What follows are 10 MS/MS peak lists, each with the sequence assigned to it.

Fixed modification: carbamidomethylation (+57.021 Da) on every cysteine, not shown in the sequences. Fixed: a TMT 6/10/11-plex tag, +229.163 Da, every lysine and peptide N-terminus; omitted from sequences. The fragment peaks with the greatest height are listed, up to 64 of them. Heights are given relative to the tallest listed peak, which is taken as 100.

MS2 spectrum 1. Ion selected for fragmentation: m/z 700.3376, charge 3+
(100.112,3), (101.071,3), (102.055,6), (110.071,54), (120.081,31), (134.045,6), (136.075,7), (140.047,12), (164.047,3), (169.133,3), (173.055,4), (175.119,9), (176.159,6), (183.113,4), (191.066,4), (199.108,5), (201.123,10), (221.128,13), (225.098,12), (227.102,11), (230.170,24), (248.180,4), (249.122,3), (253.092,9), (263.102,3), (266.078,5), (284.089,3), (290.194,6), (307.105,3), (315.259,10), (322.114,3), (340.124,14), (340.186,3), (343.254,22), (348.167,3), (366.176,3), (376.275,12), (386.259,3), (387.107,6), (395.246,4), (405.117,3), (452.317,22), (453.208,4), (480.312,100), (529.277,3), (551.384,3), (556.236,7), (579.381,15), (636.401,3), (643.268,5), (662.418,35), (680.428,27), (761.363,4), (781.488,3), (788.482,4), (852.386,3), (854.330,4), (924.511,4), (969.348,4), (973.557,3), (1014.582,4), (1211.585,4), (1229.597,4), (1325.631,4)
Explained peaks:
- immonium H, 110.071
- immonium F, 120.081
- y1, 134.045
- y2-H2O, 173.055
- internal VT-H2O, 183.113
- y2, 191.066
- internal VT, 201.123
- internal TF-CO, 221.128
- internal SH, 225.098
- tag ion, 230.170
- internal TF, 249.122
- internal HD, 253.092
- internal FD, 263.102
- b3²⁺, 290.194
- a1, 315.259
- internal SHD-H2O, 322.114
- internal SHD, 340.124
- b1, 343.254
- internal HDL, 366.176
- a2, 452.317
- internal ISHD, 453.208
- b2, 480.312
- b7²⁺, 529.277
- a3, 551.384
- y5, 556.236
- b3, 579.381
- y6, 643.268
- b4-H2O, 662.418
- b4, 680.428
- y8-H2O, 852.386
- b6-H2O, 924.511
- b9-H2O, 1211.585
- b9, 1229.597
- b10-H2O, 1325.631
Proposed sequence: IHVTFDDGDNISHDLGD
P(correct): 0.99

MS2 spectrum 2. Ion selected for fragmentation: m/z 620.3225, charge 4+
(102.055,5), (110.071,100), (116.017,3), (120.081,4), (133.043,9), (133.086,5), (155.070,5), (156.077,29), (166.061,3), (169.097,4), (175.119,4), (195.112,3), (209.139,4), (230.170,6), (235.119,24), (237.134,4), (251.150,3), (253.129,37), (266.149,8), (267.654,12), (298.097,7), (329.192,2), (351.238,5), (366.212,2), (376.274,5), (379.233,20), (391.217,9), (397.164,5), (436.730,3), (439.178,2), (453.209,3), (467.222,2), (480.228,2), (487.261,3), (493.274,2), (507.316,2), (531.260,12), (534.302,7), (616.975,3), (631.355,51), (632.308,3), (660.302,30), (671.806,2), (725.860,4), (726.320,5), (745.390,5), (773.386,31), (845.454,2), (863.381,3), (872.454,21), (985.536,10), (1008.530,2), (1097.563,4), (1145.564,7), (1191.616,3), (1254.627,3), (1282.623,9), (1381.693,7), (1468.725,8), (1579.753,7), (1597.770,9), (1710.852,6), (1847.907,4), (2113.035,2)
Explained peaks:
- immonium E, 102.055
- immonium H, 110.071
- immonium C(cam), 133.043
- y1, 156.077
- internal PA, 169.097
- internal PP, 195.112
- internal HV-CO, 209.139
- tag ion, 230.170
- y2-H2O, 235.119
- internal HV, 237.134
- internal LH, 251.150
- y2, 253.129
- internal PPA, 266.149
- y5²⁺, 267.654
- internal CH, 298.097
- y3, 366.212
- internal PPAL, 379.233
- internal CHV, 397.164
- internal HVSE, 453.209
- internal SELH, 467.222
- b3, 531.260
- y5, 534.302
- y6, 631.355
- a4, 632.308
- b4, 660.302
- b11-H2O²⁺, 725.860
- a5, 745.390
- b5, 773.386
- b6, 872.454
- b7, 985.536
- y10, 1097.563
- b8, 1145.564
- a9, 1254.627
- b9, 1282.623
- b10, 1381.693
- b11, 1468.725
- b12-H2O, 1579.753
- b12, 1597.770
- b13, 1710.852
- b14, 1847.907
- b17, 2113.035
Proposed sequence: EGDEIVICHVSELHPPALPH
P(correct): 0.99

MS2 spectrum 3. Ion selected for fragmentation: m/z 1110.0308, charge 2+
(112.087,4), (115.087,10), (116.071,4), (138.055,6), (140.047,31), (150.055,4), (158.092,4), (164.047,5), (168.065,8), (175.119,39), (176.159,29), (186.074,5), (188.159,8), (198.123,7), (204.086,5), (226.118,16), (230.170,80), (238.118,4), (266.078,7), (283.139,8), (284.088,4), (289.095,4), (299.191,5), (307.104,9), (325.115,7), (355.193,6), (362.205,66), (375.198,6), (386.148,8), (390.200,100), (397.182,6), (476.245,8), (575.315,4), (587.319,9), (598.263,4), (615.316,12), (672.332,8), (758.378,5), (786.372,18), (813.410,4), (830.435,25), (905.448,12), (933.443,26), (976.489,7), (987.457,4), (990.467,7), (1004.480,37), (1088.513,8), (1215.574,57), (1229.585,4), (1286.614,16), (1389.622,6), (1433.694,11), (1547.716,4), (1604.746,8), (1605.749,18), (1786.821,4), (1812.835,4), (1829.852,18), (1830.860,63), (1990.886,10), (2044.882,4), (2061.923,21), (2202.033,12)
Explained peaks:
- immonium R-NH3, 112.087
- y1-NH3, 158.092
- y1, 175.119
- internal PQ-CO, 198.123
- internal PQ, 226.118
- tag ion, 230.170
- internal PQG, 283.139
- internal QC, 289.095
- a1, 362.205
- y3, 375.198
- internal PQC, 386.148
- b1, 390.200
- internal PQGN, 397.182
- y4, 476.245
- y5, 575.315
- a3, 587.319
- b3, 615.316
- b4, 672.332
- a5, 758.378
- b5, 786.372
- y8-NH3, 813.410
- y8, 830.435
- a6, 905.448
- b6, 933.443
- a7, 976.489
- b7-NH3, 987.457
- y9, 990.467
- b7, 1004.480
- y11, 1215.574
- b9, 1229.585
- y12, 1286.614
- b10, 1389.622
- y13, 1433.694
- y14, 1547.716
- y15, 1604.746
- y17-NH3, 1812.835
- y17, 1829.852
Proposed sequence: CPQGNFAPQCPGTVTAQ(+0.98)R
P(correct): 0.98

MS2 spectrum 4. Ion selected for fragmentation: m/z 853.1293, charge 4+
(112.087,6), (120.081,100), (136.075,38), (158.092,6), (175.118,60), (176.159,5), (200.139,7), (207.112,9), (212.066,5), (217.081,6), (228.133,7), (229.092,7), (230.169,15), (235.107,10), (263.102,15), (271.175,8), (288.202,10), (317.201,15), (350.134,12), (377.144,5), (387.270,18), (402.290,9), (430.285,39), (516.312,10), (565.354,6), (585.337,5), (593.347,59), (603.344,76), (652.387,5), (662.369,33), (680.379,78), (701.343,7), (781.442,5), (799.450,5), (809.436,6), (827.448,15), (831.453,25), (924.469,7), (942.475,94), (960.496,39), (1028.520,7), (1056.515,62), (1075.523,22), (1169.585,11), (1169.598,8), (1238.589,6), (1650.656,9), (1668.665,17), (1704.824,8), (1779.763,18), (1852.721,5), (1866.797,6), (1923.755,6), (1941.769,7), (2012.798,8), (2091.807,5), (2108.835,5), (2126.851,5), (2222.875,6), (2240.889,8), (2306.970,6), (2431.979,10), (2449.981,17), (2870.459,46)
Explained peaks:
- immonium R-NH3, 112.087
- immonium F, 120.081
- immonium Y, 136.075
- y1-NH3, 158.092
- y1, 175.118
- internal NL-CO, 200.139
- internal SF-CO, 207.112
- internal SE, 217.081
- internal NL, 228.133
- internal NN, 229.092
- tag ion, 230.169
- internal SF, 235.107
- internal FD, 263.102
- y2-NH3, 271.175
- y2, 288.202
- b1, 317.201
- internal SFD, 350.134
- internal FDN, 377.144
- y3, 387.270
- a2, 402.290
- b2, 430.285
- y4, 516.312
- a3, 565.354
- y5-H2O, 585.337
- b3, 593.347
- y5, 603.344
- a4, 652.387
- b4-H2O, 662.369
- b4, 680.379
- y6-NH3, 701.343
- a5, 799.450
- b5-H2O, 809.436
- b5, 827.448
- y7, 831.453
- b6-H2O, 924.469
- b6, 942.475
- y8, 960.496
- a7, 1028.520
- b7, 1056.515
- y9, 1075.523
- b8, 1169.598
- y10, 1238.589
- b14, 1779.763
- y16-H2O, 1852.721
- b15, 1866.797
- y17-H2O, 1923.755
- y17, 1941.769
- y18, 2012.798
- y19-H2O, 2108.835
- y19, 2126.851
- y20-H2O, 2222.875
- y20, 2240.889
- b20-H2O, 2431.979
- b20, 2449.981
Proposed sequence: SIYSFDNLNNAASDSMSSYDELDSEVIR with a potassium ion in place of a proton (+37.956 Da); the site is not settled
P(correct): 0.90

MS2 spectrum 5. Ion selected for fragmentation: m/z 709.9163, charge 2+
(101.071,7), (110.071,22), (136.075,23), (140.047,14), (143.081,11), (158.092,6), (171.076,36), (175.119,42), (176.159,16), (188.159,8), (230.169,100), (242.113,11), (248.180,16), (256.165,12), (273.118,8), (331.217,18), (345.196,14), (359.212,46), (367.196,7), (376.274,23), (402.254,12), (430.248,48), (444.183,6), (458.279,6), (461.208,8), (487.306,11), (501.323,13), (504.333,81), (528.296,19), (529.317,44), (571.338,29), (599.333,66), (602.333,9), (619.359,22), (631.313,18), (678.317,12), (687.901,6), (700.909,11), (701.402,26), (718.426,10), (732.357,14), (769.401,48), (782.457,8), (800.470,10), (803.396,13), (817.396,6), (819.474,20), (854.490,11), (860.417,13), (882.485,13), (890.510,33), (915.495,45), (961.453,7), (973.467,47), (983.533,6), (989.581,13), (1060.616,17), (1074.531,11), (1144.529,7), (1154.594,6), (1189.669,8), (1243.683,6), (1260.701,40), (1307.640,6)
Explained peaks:
- immonium Q, 101.071
- tag ion, 230.169
- a1, 331.217
- b1, 359.212
- y1, 376.274
- a2, 402.254
- b2, 430.248
- y2-NH3, 487.306
- a3, 501.323
- y2, 504.333
- b3, 529.317
- y3-NH3, 602.333
- y3, 619.359
- prec-H2O²⁺, 700.909
- b5, 701.402
- y4, 718.426
- b6-H2O, 782.457
- b6, 800.470
- y5, 819.474
- y6, 890.510
- b7, 915.495
- y7, 989.581
- y8, 1060.616
Proposed sequence: EAVATVN(+0.98)QK
P(correct): 0.99

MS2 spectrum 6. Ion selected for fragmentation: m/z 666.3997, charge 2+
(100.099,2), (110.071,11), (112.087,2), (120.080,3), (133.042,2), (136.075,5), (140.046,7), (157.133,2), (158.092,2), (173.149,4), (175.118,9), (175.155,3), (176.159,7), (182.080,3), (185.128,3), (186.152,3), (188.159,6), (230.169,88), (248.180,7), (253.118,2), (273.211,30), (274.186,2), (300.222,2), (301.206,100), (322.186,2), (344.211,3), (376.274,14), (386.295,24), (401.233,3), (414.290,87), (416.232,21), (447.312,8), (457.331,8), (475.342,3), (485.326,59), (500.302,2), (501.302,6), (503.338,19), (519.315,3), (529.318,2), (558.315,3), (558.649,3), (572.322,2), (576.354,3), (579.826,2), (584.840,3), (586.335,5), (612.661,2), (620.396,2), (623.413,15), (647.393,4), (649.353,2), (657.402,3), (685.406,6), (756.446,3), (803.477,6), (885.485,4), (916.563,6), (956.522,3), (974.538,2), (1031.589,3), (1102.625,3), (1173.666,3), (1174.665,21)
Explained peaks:
- tag ion, 230.169
- a1, 273.211
- b1, 301.206
- y1, 376.274
- b2, 416.232
- y2, 447.312
- b3, 529.318
- y3, 576.354
- b4, 586.335
- y4, 647.393
- b5, 685.406
- b6, 756.446
- y6, 803.477
- b7, 885.485
- y7, 916.563
- b8, 956.522
- y8, 1031.589
Proposed sequence: ADIGVAEAK
P(correct): 0.99

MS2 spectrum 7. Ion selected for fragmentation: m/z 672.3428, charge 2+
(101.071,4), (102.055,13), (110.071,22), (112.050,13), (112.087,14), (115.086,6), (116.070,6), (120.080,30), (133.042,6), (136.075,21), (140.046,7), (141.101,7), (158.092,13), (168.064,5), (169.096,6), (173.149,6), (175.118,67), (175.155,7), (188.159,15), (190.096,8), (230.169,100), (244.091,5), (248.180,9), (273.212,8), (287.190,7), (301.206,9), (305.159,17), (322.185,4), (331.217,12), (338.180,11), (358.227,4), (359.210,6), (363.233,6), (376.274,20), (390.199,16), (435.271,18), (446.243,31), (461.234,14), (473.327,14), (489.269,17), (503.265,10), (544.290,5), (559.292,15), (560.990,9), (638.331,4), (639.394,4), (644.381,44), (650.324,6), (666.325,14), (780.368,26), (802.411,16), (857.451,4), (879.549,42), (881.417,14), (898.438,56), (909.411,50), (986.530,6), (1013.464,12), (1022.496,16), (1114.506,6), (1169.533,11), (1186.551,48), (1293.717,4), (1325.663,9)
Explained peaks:
- immonium E, 102.055
- immonium R-NH3, 112.087
- immonium F, 120.080
- immonium Y, 136.075
- y1-NH3, 158.092
- y1, 175.118
- tag ion, 230.169
- y2-NH3, 305.159
- y2, 322.185
- b1, 331.217
- internal EIF, 390.199
- y3, 435.271
- b2, 446.243
- b3, 503.265
- a4, 638.331
- b4, 666.325
- b5, 780.368
- y7-NH3, 881.417
- y7, 898.438
- b6, 909.411
- y8, 1013.464
- b7, 1022.496
Proposed sequence: TDGYNEIFR
P(correct): 0.99

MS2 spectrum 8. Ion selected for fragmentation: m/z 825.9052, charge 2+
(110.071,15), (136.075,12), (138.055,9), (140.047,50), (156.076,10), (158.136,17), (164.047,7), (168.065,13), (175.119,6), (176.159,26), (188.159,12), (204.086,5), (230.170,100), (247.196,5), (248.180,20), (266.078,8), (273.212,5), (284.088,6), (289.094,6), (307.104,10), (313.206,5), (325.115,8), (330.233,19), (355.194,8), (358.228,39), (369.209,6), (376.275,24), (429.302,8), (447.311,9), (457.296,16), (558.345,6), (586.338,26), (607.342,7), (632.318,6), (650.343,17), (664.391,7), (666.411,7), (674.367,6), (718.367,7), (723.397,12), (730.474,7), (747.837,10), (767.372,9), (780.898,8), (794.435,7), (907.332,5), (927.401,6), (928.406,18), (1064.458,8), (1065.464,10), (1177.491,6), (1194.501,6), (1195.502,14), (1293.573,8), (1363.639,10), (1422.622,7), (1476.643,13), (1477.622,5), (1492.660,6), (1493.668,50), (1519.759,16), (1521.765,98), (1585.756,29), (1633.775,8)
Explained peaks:
- immonium H, 110.071
- tag ion, 230.170
- a1, 330.233
- b1, 358.228
- y1, 376.275
- a2, 429.302
- y2, 447.311
- b2, 457.296
- a3, 558.345
- b3, 586.338
- y3, 607.342
- b4, 723.397
- y4, 767.372
- y5, 927.401
- y5+i, 928.406
- y6, 1064.458
- y6+i, 1065.464
Proposed sequence: QVEHCCCAK selected as M+1
P(correct): 0.99

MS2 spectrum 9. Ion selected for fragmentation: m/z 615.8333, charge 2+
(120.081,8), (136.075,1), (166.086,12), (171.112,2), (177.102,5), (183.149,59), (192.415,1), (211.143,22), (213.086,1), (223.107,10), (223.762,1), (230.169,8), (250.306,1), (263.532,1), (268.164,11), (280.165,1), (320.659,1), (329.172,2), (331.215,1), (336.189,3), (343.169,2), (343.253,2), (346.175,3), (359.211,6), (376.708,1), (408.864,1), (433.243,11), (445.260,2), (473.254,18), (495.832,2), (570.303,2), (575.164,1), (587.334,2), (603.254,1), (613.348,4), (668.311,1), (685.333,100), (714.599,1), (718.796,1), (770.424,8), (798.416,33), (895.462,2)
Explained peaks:
- immonium F, 120.081
- y1, 166.086
- internal IG, 171.112
- internal IP-CO, 183.149
- internal IP, 211.143
- internal PD, 213.086
- y2, 223.107
- tag ion, 230.169
- internal PIG, 268.164
- a1, 331.215
- y3, 336.189
- b1, 359.211
- y4, 433.243
- a2, 445.260
- b2, 473.254
- b3, 570.303
- b4-NH3, 668.311
- b4, 685.333
- a5, 770.424
- b5, 798.416
- b6, 895.462
Proposed sequence: ENPDIPIGF
P(correct): 0.99

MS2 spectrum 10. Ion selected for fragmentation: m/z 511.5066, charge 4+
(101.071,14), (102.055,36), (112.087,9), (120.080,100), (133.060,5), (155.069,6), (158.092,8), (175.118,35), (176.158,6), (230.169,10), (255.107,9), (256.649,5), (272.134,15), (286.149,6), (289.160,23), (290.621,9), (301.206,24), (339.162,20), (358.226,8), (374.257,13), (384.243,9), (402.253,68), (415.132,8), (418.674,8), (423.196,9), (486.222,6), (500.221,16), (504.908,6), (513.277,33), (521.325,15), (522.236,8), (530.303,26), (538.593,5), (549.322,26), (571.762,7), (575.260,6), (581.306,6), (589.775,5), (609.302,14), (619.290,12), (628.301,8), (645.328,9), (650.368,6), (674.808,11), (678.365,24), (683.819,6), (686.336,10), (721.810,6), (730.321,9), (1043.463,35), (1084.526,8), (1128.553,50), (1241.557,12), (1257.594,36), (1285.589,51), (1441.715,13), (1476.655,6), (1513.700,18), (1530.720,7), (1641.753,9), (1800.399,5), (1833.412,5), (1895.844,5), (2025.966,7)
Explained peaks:
- immonium Q, 101.071
- immonium E, 102.055
- immonium R-NH3, 112.087
- immonium F, 120.080
- y1-NH3, 158.092
- y1, 175.118
- tag ion, 230.169
- y2-NH3, 272.134
- y2, 289.160
- b1, 301.206
- a2, 374.257
- b2-H2O, 384.243
- b2, 402.253
- y4-NH3, 513.277
- a3, 521.325
- y4, 530.303
- b3, 549.322
- y9-NH3²⁺, 575.260
- y10²⁺, 619.290
- y5-NH3, 628.301
- y5, 645.328
- a4, 650.368
- y11-NH3²⁺, 674.808
- b4, 678.365
- a9, 1257.594
- b9, 1285.589
- b11, 1513.700
- b12, 1641.753
Proposed sequence: ATFEQAQIELDQLNR with a calcium ion in place of two protons (+37.947 Da); the site is not settled
P(correct): 0.90

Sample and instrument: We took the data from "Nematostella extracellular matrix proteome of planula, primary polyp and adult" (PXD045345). Sample species: Nematostella vectensis. Digestion was done with trypsin. The data come from Q Exactive.